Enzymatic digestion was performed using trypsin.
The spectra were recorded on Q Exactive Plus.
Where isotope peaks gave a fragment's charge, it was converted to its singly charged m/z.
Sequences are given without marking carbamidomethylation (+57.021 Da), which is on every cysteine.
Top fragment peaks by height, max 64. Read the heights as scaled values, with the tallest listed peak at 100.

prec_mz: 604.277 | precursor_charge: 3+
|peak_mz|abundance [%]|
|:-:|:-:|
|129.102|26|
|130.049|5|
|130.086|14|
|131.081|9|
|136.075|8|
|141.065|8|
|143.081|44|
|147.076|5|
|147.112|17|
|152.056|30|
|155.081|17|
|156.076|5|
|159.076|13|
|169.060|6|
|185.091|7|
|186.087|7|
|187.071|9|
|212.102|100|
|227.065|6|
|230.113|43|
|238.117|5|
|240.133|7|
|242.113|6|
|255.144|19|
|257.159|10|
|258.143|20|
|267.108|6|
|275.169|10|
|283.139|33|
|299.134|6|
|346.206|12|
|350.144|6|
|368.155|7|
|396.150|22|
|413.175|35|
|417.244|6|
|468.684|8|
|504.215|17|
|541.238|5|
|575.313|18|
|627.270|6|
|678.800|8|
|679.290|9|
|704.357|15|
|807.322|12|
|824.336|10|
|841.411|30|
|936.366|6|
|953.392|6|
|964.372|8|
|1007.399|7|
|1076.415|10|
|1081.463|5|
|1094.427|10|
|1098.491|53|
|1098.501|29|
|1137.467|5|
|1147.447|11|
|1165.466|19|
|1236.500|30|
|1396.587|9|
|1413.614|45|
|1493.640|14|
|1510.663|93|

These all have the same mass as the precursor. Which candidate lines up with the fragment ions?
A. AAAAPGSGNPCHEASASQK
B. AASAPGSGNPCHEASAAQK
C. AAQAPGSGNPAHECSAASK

AASAPGSGNPCHEASAAQK, choice B.

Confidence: 0.99
Peak assignments: {"129.10": "y1-H2O", "130.09": "y1-NH3", "131.08": "int(AS-CO)", "141.07": "int(AS-H2O)", "143.08": "b2", "147.11": "y1", "155.08": "int(PG)", "159.08": "int(AS)", "212.10": "b3-H2O", "230.11": "b3", "242.11": "int(PGS)", "257.16": "y2-H2O", "258.14": "y2-NH3", "267.11": "int(HE)", "275.17": "y2", "283.14": "b4-H2O", "299.13": "int(PGSG)", "346.21": "y3", "413.18": "int(PGSGN)", "417.24": "y4", "541.24": "y10-NH3++", "575.31": "y6", "678.80": "y13++", "704.36": "y7", "824.34": "b18-NH3++", "841.41": "y8", "1081.46": "y10-NH3", "1098.50": "y10", "1236.50": "b13", "1396.59": "y14-NH3", "1413.61": "y14", "1493.64": "y15-NH3", "1510.66": "y15"}